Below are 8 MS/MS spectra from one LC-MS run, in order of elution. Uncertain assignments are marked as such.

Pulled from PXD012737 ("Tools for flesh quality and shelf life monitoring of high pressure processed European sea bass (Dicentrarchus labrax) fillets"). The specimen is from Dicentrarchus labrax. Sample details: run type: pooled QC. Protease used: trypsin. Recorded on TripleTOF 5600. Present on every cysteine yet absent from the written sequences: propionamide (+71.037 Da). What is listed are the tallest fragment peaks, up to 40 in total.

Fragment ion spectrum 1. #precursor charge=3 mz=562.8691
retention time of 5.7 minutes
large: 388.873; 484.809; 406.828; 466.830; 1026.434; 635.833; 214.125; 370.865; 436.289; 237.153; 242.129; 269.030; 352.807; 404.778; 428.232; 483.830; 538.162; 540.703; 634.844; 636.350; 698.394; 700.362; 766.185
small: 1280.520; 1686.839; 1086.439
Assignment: not identified

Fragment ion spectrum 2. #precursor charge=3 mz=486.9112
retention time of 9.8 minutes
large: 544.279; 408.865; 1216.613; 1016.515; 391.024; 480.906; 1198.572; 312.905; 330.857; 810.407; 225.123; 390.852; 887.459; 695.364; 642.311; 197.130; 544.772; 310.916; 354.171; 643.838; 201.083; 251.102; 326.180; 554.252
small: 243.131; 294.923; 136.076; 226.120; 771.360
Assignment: ELEAEVEAEQRR (prob. 85%)
Mods: none; Cleavages seen: 4 of 11; Residues whose order the peaks leave open: E1-L2, V6-R12
Annotated peaks: y7 = 887.459, y8 = 1016.515, y9++ = 544.279, y10 = 1216.613, b2 = 243.131, y6-NH3 = 771.360, y10-H2O = 1198.572, b2-H2O = 225.123, b3-H2O = 354.171, b5-H2O = 554.252, parent-H2O+++ = 480.906

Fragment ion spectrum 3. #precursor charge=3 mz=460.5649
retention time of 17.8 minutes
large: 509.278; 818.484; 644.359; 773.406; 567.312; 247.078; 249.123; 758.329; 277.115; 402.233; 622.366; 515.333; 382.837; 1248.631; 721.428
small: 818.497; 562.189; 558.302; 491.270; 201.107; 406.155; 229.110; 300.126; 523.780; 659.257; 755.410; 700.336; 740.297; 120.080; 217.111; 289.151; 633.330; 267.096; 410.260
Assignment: MDSPMPVIPHQK (prob. 99%)
Mods: none; Cleavages seen: 6 of 11; From protein: LIM domain binding 3b (ldb3b, A0A8C4IDL8); Residues whose order the peaks leave open: S3-M5, P9-K12
Annotated peaks: y4 = 509.278, y5 = 622.366, y6 = 721.428, y7 = 818.484, y10++ = 567.312, y11 = 1248.631, b2 = 247.078, b5 = 562.189, b6 = 659.257, b7 = 758.329, y4-H2O = 491.270, y10-H2O++ = 558.302, b7-H2O = 740.297

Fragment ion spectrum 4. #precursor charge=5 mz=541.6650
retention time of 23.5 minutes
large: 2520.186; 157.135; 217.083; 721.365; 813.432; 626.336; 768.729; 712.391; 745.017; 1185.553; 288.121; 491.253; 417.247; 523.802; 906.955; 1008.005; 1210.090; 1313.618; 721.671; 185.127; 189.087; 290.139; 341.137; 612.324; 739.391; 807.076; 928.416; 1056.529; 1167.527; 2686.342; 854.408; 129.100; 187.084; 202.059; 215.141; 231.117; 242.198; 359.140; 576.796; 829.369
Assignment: AITDAAM(ox)MAEELKKEQDTSAHLER (prob. 80%); AITDAAMM(ox)AEELKKEQDTSAHLER (prob. 10%)
These differ only in where the modification sits.
Annotated peaks under the best match: y3 = 417.247, y7 = 813.432, y10 = 1185.553, y12++ = 721.365, y15++ = 906.955, y17++ = 1008.005, y19+++ = 745.017, y22 = 2520.186, b2 = 185.127, y10-H2O = 1167.527, a2 = 157.135, int(TS) = 189.087, int(IT) = 215.141, int(TD) = 217.083, int(TDA) = 288.121

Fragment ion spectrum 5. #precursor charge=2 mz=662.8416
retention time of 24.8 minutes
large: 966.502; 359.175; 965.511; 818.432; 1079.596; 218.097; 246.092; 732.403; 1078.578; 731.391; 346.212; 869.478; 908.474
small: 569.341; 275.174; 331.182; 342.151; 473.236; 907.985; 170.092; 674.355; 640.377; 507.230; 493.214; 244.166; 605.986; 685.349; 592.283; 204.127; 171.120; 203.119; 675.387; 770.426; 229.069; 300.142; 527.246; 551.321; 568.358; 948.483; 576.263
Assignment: NMLFSGTNIAAGK via the M+1 peak (prob. 90%)
Mods: none; Cleavages seen: 6 of 12; Residues whose order the peaks leave open: N1-M2, G6-I9, A11-K13
Annotated peaks: y3 = 275.174, y4 = 346.212, y8 = 731.391, y9 = 818.432, y10 = 965.511, y11 = 1078.578, b2 = 246.092, b3 = 359.175, y10-NH3 = 948.483, b3-NH3 = 342.151, a2 = 218.097, a3 = 331.182

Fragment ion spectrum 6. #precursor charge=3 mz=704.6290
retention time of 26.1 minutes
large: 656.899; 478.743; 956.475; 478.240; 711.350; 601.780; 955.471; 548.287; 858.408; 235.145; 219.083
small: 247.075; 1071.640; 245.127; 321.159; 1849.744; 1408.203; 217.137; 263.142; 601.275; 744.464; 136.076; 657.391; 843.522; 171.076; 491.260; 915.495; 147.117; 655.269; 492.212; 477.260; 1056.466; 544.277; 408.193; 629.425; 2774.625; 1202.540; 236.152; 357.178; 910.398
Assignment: no peptide assigned

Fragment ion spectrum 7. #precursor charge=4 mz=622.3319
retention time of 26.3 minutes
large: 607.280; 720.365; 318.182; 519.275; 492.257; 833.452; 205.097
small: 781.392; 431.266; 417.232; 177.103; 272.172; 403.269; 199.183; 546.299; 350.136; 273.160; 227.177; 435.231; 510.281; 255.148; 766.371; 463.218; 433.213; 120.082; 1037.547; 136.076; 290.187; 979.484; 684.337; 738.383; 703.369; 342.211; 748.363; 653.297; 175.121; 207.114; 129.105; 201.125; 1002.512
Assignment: unknown

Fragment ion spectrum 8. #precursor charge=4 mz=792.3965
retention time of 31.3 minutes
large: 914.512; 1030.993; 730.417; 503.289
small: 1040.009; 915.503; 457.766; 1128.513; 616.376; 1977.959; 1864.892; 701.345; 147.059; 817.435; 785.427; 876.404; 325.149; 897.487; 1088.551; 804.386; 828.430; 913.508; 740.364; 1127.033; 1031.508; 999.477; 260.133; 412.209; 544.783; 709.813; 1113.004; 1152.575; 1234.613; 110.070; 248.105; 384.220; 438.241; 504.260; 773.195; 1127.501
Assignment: KHNHGFMWNEHLGYILTCPSNLGTGLR (prob. 90%)
Mods: only the fixed ones; Cleavages seen: 9 of 26; Residues whose order the peaks leave open: K1-H11, L12-Y14, P19-S20, G23-R27
Annotated peaks: y5 = 503.289, y6 = 616.376, y7 = 730.417, y9 = 914.512, y10 = 1088.551, y10++ = 544.783, b11++ = 709.813, b14++ = 876.404, b15 = 1864.892, b16 = 1977.959, b17++ = 1040.009, b18++ = 1127.033, y9-NH3 = 897.487, b17-H2O++ = 1030.993, b17-NH3++ = 1031.508, immonium H = 110.070